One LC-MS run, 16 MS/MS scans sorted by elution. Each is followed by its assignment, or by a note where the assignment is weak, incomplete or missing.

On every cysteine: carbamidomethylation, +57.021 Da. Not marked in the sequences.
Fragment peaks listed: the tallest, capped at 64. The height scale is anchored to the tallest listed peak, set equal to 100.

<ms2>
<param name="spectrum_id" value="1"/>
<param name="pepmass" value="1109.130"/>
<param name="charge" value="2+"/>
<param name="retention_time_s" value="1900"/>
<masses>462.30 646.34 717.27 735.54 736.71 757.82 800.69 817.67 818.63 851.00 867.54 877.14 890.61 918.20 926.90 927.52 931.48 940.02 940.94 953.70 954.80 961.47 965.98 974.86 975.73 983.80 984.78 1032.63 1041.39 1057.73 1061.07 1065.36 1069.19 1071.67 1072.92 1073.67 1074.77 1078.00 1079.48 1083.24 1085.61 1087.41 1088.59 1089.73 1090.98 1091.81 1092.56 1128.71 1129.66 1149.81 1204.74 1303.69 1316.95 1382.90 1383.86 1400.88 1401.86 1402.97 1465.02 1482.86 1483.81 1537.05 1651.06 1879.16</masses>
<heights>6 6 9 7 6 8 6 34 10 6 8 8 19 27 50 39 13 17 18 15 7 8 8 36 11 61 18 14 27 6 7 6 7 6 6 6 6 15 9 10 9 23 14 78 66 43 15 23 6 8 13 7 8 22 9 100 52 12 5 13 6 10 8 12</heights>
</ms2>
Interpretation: IK[+8.0142]DTTNK[+8.0142]PVDTSR[+10.0083]PTVVSPK[+8.0142]
Estimated confidence: 99%
Monoisotopic mass: 2216.2466 Da
Bond coverage: 11 of 19
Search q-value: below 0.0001
Measured neutral mass: 2216.245 Da
Order taken from the database: I1-D3, T11-R13, P14-V16, P19-K20
Annotated peaks:
735.54: y7
1089.73: y10
1204.74: y11
1303.69: y12
1400.88: y13
1537.05: y14
1651.06: y15
926.90: y17++
817.67: b7
1128.71: b10
1482.86: b13
890.61: b16++
1879.16: b17
983.80: b18++
1071.67: y10-H2O
1382.90: y13-H2O
867.54: y16-H2O++
918.20: y17-H2O++
800.69: b7-NH3
1465.02: b13-H2O
818.63: b7 M+1
1129.66: b10 M+1
1401.86: y13 M+1
1483.81: b13 M+1

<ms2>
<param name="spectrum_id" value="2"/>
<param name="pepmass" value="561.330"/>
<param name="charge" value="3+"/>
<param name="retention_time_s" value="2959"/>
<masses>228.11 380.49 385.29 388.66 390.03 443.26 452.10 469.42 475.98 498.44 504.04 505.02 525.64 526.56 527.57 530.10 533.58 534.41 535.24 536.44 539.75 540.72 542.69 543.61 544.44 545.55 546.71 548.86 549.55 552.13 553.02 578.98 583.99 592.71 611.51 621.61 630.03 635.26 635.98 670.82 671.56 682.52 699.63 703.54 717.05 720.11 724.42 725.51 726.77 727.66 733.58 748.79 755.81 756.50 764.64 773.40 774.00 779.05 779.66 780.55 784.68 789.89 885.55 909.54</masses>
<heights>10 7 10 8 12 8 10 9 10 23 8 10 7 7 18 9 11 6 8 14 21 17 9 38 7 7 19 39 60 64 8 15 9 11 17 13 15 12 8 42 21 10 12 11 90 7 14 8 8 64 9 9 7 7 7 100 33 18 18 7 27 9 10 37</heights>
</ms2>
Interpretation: K[+8.0142]LCR[+10.0083]PETPAIIVTR[+10.0083]
Estimated confidence: 99%
Monoisotopic mass: 1680.9703 Da
Bond coverage: 7 of 13
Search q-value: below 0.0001
Measured neutral mass: 1680.968 Da
Order taken from the database: C3-T7, V12-R14
Annotated peaks:
385.29: y3
498.44: y4
611.51: y5
682.52: y6
779.66: y7
717.05: y12++
773.40: y13++
536.44: b9++
764.64: y13-H2O++
527.57: b9-H2O++
780.55: y7 M+1

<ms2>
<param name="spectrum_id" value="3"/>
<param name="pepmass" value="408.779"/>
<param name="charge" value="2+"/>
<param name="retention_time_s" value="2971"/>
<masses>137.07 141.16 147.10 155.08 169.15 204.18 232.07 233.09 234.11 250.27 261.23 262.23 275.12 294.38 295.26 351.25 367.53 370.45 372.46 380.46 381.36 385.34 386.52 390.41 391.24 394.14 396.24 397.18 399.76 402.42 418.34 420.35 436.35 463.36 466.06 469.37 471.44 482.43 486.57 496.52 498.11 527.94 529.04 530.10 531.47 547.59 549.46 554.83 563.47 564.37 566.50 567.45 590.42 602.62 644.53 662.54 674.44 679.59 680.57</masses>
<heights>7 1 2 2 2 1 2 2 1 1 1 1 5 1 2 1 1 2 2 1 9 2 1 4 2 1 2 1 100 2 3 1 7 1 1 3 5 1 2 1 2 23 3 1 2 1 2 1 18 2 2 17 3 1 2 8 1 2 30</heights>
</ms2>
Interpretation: K[+8.0142]LADILK[+8.0142]
Estimated confidence: 99%
Monoisotopic mass: 815.5451 Da
Bond coverage: 4 of 6
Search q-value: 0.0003
Measured neutral mass: 815.543 Da
Order taken from the database: A3-D4
Annotated peaks:
155.08: y1
381.36: y3
567.45: y5
680.57: y6
436.35: b4
418.34: b4-H2O
531.47: b5-H2O
399.76: prec-H2O++

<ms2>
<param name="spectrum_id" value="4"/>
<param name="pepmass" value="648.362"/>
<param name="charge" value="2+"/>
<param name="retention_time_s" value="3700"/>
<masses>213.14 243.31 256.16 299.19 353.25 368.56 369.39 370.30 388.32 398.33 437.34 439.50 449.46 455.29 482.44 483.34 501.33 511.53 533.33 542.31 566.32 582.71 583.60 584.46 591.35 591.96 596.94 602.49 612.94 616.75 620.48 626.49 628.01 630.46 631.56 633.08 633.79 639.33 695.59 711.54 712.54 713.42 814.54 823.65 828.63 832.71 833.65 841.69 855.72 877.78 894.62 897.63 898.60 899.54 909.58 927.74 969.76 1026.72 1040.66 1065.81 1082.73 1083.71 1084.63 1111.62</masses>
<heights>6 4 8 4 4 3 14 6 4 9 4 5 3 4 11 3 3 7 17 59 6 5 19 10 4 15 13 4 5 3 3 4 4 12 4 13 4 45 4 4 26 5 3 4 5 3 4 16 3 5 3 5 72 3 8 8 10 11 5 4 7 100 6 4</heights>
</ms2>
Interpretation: LVGGAGEETIIAR[+10.0083]
Estimated confidence: 99%
Monoisotopic mass: 1294.7120 Da
Bond coverage: 11 of 12
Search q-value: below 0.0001
Measured neutral mass: 1294.709 Da
Order taken from the database: A12-R13
Annotated peaks:
256.16: y2
369.39: y3
482.44: y4
583.60: y5
712.54: y6
841.69: y7
898.60: y8
969.76: y9
1026.72: y10
1083.71: y11
542.31: y11++
591.96: y12++
398.33: b5
584.46: b7
814.54: b9
927.74: b10
1040.66: b11
823.65: y7-H2O
533.33: y11-H2O++
437.34: b6-H2O
909.58: b10-H2O
639.33: prec-H2O++
483.34: y4 M+1
899.54: y8 M+1
1084.63: y11 M+1

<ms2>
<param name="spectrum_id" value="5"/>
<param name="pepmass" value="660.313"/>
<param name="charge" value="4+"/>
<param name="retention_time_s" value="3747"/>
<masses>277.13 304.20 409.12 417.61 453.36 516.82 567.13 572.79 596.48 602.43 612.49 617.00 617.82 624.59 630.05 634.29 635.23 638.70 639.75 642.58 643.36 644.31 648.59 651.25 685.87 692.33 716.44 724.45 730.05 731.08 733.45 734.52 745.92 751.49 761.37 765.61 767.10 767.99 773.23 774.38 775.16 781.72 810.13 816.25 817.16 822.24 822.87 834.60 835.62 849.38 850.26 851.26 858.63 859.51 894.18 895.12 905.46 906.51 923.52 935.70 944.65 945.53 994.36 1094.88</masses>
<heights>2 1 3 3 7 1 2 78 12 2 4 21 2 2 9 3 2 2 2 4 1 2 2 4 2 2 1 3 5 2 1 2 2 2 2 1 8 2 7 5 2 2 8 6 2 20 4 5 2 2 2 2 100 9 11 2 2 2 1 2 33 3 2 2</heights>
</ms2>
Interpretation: SSFENSVTAPAGNQGHGLDK[+8.0142]SEFDK[+8.0142]
Estimated confidence: 99%
Monoisotopic mass: 2637.2278 Da
Bond coverage: 6 of 24
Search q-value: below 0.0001
Measured neutral mass: 2637.223 Da
Order taken from the database: F3-V7, A11-G12, N13-K25
Annotated peaks:
745.92: y13++
810.13: y15++
858.63: y16++
572.79: y16+++
894.18: y17++
944.65: y18++
630.05: y18+++
822.24: y23+++
634.29: b6-H2O
596.48: y10++ or y17+++

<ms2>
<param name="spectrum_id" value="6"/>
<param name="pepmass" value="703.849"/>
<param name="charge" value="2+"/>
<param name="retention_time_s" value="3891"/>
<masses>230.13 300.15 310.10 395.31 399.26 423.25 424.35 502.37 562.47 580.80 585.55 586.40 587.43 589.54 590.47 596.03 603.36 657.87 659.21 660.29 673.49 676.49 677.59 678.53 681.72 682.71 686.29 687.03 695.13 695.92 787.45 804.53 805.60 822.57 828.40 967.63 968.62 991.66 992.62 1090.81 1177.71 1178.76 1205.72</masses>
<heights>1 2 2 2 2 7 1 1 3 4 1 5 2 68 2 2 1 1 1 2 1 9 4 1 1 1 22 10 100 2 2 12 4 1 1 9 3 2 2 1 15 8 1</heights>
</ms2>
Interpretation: QTPLYQNYVDR[+10.0083]
Estimated confidence: 99%
Monoisotopic mass: 1405.6865 Da
Bond coverage: 5 of 10
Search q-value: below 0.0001
Measured neutral mass: 1405.683 Da
Order taken from the database: Q1-T2, P3-L4, Y8-R11
Annotated peaks:
562.47: y4
676.49: y5
804.53: y6
967.63: y7
1177.71: y9
589.54: y9++
787.45: y6-NH3
423.25: b4-NH3
586.40: b5-NH3
695.13: prec-H2O++
424.35: b4-NH3 M+1
587.43: b5-NH3 M+1
677.59: y5 M+1
805.60: y6 M+1
968.62: y7 M+1
1178.76: y9 M+1

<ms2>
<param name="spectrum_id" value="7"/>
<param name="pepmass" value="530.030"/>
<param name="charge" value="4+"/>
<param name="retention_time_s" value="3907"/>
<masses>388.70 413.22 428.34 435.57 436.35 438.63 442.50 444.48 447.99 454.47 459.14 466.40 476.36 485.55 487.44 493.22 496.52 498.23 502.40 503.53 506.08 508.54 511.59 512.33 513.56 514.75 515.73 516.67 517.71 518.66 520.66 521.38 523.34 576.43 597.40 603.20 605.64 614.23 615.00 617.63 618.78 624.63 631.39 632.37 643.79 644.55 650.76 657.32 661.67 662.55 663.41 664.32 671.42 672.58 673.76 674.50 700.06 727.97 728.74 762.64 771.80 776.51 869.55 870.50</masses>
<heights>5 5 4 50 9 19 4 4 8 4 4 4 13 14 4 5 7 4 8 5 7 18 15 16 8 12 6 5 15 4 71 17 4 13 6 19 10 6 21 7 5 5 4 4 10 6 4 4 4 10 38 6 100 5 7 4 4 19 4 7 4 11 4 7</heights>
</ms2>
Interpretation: DLK[+8.0142]LPEHHSYIISYNGSK[+8.0142]
Estimated confidence: 60%
Measured neutral mass: 2116.091 Da
Annotated peaks:
413.22: y4
576.43: y5
663.41: y6
776.51: y7
615.00: b10++
671.42: b11++
727.97: b12++
664.32: y6 M+1

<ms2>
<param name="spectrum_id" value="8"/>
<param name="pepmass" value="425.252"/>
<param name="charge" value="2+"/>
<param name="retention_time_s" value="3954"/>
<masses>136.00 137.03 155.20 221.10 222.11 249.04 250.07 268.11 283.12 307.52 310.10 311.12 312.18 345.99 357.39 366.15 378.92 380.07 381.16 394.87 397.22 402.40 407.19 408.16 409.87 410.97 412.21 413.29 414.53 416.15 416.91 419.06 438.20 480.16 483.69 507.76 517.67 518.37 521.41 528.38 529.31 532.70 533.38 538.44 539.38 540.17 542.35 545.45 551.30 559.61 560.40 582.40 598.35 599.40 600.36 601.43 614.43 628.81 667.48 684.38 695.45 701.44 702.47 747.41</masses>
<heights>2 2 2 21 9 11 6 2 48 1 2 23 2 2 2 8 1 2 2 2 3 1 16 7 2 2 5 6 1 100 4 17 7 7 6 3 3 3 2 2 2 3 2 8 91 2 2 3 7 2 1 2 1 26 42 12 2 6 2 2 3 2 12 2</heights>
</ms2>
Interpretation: FYTGILK[+8.0142]
Estimated confidence: 99%
Monoisotopic mass: 848.4887 Da
Bond coverage: 5 of 6
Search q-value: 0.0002
Measured neutral mass: 848.489 Da
Order taken from the database: G4-I5
Annotated peaks:
268.11: y2
539.38: y5
702.47: y6
311.12: b2
412.21: b3
582.40: b5
695.45: b6
521.41: y5-H2O
684.38: y6-H2O
283.12: a2
416.15: prec-H2O++
136.00: Imm-Y

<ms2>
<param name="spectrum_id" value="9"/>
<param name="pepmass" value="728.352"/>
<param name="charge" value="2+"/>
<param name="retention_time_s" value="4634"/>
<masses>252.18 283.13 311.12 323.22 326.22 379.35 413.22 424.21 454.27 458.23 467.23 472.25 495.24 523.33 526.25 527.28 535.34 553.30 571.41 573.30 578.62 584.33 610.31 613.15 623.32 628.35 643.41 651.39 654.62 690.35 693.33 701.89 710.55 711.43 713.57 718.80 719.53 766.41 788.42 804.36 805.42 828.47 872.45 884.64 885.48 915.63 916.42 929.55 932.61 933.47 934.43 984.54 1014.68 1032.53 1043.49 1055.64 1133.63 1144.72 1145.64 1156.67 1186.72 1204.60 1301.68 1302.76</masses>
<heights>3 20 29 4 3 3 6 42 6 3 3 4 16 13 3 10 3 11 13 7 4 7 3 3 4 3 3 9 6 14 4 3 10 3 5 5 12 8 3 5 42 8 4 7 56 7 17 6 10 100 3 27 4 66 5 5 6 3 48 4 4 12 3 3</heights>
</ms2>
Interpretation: FYLVQDYNSGNK[+8.0142]
Estimated confidence: 99%
Monoisotopic mass: 1454.6921 Da
Bond coverage: 9 of 11
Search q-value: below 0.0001
Measured neutral mass: 1454.689 Da
Order taken from the database: F1-Y2, G10-N11
Annotated peaks:
326.22: y3
413.22: y4
527.28: y5
690.35: y6
805.42: y7
933.47: y8
467.23: y8++
1032.53: y9
1145.64: y10
573.30: y10++
311.12: b2
424.21: b3
523.33: b4
651.39: b5
766.41: b6
929.55: b7
1043.49: b8
1301.68: b11
252.18: y2-NH3
788.42: y7-NH3
916.42: y8-NH3
283.13: a2
495.24: a4
623.32: a5
719.53: prec-H2O++
934.43: y8 M+1
1302.76: b11 M+1

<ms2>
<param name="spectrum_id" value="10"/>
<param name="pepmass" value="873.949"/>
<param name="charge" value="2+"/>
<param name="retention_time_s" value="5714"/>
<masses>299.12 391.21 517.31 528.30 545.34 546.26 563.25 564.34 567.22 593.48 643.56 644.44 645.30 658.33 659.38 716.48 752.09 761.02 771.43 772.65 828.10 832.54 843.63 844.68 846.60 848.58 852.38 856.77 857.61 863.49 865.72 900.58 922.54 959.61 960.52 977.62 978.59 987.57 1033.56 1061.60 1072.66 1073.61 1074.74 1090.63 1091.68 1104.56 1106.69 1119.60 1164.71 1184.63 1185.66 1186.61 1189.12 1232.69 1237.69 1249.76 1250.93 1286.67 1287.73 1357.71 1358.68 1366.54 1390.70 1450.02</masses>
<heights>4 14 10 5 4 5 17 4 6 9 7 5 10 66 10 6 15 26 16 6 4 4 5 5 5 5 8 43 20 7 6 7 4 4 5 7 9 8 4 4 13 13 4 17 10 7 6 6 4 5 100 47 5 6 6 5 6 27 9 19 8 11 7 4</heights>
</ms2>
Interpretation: not identified
Measured neutral mass: 1745.883 Da

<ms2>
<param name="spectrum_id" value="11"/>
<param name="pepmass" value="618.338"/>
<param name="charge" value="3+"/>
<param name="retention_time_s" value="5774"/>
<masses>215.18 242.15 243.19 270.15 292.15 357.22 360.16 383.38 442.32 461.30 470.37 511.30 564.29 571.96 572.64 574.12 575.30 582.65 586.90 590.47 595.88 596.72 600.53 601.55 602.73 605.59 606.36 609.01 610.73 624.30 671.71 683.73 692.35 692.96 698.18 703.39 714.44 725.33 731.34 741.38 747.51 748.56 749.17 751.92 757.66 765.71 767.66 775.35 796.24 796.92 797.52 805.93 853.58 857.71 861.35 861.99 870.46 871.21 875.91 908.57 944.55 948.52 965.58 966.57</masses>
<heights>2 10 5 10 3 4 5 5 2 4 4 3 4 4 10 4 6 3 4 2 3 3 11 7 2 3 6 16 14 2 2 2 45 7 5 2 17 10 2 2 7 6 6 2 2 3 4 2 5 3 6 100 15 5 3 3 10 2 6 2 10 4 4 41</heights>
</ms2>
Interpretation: IENIYASQIVEEIR[+10.0083]R[+10.0083]
Estimated confidence: 90%
Monoisotopic mass: 1851.9957 Da
Bond coverage: 5 of 14
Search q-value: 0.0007
Measured neutral mass: 1851.992 Da
Order taken from the database: A6-R15
Annotated peaks:
610.73: y10++
692.35: y11++
805.93: y13++
870.46: y14++
357.22: b3
470.37: b4
215.18: a2

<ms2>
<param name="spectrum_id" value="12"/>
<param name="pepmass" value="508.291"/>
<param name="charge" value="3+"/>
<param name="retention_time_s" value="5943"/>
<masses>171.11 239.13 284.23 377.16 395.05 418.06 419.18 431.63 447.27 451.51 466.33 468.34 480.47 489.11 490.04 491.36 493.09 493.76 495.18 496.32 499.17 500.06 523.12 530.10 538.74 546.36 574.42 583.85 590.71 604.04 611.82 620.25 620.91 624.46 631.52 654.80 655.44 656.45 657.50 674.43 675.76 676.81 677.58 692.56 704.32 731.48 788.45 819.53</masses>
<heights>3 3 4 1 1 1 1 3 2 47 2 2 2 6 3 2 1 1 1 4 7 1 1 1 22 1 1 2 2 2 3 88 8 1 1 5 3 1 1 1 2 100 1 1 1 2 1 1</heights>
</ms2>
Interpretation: GIIYVDEIDK[+8.0142]IAR[+10.0083]
Estimated confidence: 99%
Monoisotopic mass: 1521.8522 Da
Bond coverage: 4 of 12
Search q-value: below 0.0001
Measured neutral mass: 1521.851 Da
Order taken from the database: G1-I2, V5-D6, E7-R13
Annotated peaks:
431.63: y7++
538.74: y9++
676.81: y11++
171.11: b2
284.23: b3
239.13: y2-NH3
620.25: y5 or y10++

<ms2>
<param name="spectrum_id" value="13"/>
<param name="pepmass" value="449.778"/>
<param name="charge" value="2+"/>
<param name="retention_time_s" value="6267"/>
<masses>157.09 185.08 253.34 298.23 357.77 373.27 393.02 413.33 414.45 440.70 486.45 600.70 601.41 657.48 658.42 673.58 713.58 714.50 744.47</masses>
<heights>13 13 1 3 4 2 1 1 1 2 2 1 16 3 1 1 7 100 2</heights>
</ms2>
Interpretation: AIIDIFAK[+8.0142]
Estimated confidence: 99%
Monoisotopic mass: 897.5415 Da
Bond coverage: 5 of 7
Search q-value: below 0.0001
Measured neutral mass: 897.541 Da
Order taken from the database: A1-I2, F6-A7
Annotated peaks:
373.27: y3
601.41: y5
714.50: y6
357.77: y6++
185.08: b2
298.23: b3
413.33: b4
744.47: b7
157.09: a2

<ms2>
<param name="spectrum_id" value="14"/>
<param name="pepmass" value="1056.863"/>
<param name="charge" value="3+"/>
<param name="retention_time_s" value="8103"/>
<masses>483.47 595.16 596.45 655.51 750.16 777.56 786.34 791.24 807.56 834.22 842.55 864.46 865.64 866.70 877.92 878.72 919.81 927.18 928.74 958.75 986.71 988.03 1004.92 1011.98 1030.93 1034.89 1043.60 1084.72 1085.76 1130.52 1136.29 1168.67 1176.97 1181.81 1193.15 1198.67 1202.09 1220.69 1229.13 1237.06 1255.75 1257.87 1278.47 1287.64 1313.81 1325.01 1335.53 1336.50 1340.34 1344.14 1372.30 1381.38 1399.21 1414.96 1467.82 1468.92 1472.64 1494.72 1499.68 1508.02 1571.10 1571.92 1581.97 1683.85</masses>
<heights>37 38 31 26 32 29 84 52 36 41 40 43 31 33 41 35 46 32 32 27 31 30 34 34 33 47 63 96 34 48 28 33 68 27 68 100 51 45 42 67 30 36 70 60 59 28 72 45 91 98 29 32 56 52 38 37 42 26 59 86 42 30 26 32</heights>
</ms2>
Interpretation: NYIMIEEK[+8.0142]PMEIALATDNPYEVLEQAK[+8.0142]
Estimated confidence: 90%
Monoisotopic mass: 3167.5741 Da
Bond coverage: 12 of 26
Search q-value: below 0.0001
Measured neutral mass: 3167.567 Da
Order taken from the database: N1-I3, M4-M10, E11-A13, P19-V22, E24-Q25
Annotated peaks:
483.47: y4
596.45: y5
1084.72: y9
1198.67: y10
1313.81: y11
1414.96: y12
927.18: y24+++
1257.87: b10
786.34: b13++
1683.85: b14
842.55: b14++
928.74: b16++
1344.14: b23++
1472.64: b25++
1508.02: b26++
1181.81: y10-NH3
1581.97: y14-NH3
958.75: y25-H2O+++
1085.76: y9 M+1

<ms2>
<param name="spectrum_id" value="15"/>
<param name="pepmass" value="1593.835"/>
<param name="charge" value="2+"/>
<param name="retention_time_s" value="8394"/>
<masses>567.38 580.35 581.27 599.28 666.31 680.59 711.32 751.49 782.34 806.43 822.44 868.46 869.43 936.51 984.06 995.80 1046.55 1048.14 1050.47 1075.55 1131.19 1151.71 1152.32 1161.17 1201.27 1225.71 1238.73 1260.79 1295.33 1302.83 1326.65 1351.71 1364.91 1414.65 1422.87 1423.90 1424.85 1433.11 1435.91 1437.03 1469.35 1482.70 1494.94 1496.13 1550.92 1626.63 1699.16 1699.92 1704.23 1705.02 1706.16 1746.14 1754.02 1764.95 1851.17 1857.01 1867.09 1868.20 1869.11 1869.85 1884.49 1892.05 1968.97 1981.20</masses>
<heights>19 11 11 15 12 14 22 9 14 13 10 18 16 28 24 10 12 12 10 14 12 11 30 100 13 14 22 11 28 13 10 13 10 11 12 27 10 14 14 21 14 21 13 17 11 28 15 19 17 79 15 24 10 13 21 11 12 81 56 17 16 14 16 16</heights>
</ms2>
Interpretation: SYFEALGVPAGQVYPIAYEK[+8.0142]DAIELIADK[+8.0142]
Estimated confidence: 90%
Monoisotopic mass: 3185.6507 Da
Bond coverage: 11 of 28
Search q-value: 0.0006
Measured neutral mass: 3185.655 Da
Order taken from the database: S1-A5, G7-G11, P15-I16, E19-K20, D21-E24, L25-K29
Annotated peaks:
567.38: y5
995.80: y9
1260.79: y11
1423.90: y12
1494.94: y13
1705.02: y15
1868.20: y16
984.06: y17++
1048.14: y18++
1238.73: y23++
1295.33: y24++
711.32: b6
1482.70: b14
580.35: b5-H2O
936.51: a9
1424.85: y12 M+1
1706.16: y15 M+1
1869.11: y16 M+1

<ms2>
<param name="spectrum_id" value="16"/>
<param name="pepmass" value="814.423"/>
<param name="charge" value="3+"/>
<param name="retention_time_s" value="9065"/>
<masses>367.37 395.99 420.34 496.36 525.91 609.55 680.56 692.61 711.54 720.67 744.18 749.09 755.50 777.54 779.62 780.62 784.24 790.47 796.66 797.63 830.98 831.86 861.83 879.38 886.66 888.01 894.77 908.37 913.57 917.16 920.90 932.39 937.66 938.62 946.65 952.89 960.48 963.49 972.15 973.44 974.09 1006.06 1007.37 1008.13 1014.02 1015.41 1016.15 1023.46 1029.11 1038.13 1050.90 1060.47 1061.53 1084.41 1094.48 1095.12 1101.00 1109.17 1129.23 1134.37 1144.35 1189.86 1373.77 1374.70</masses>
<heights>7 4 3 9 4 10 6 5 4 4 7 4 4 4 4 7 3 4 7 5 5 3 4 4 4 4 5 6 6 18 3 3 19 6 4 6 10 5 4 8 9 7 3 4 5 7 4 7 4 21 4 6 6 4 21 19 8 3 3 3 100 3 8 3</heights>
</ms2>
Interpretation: IAVNDELSAFEDSIEQAIELVK[+8.0142]
Estimated confidence: 99%
Monoisotopic mass: 2440.2464 Da
Bond coverage: 10 of 21
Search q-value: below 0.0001
Measured neutral mass: 2440.247 Da
Order taken from the database: I1-A2, V3-L7, S8-A9, F10-S13, E15-Q16, I18-E19
Annotated peaks:
367.37: y3
609.55: y5
680.56: y6
937.66: y8
525.91: y9++
1129.23: y20++
755.50: b7
913.57: b9
917.16: b17++
1038.13: b19++
1094.48: b20++
1144.35: b21++
1373.77: b13-H2O
496.36: y4 or b5-NH3
938.62: y8 M+1

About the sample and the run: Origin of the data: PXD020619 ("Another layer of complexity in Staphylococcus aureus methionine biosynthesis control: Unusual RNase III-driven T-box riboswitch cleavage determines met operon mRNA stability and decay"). Organism: Staphylococcus aureus subsp. aureus str. Newman. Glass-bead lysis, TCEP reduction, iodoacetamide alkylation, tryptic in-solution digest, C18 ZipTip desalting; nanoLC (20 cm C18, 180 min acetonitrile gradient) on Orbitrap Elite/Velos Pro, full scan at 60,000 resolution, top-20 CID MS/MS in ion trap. Proteolysis: trypsin. Fragmented using CID. Fragments were measured at unit resolution, so match them within 0.5 m/z.